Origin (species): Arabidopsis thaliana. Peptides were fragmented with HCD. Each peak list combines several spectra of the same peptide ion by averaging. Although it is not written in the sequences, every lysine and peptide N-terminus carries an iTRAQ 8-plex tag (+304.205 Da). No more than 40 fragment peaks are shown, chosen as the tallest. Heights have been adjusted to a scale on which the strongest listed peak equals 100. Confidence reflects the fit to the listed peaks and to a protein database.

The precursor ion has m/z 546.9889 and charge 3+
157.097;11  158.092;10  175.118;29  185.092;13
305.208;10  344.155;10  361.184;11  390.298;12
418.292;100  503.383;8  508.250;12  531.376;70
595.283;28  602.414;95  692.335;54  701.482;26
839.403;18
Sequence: LIAVVFPSFGER (prob. 99%)
PTMs: only the fixed ones | Formula: C71[13C]7H123N18[15N]O19 | Monoisotopic mass: 1637.9448 Da | Explained intensity: 100% | Order not fixed by the main ion series: G10-E11
Peak annotations:
  157.097 int. PS-CO
  158.092 y1-NH3
  175.118 y1
  185.092 int. PS
  305.208 whole tag
  344.155 y3-NH3
  361.184 y3
  390.298 a1
  418.292 b1
  503.383 a2
  508.250 y4
  531.376 b2
  595.283 y5
  602.414 b3
  692.335 y6
  701.482 b4
  839.403 y7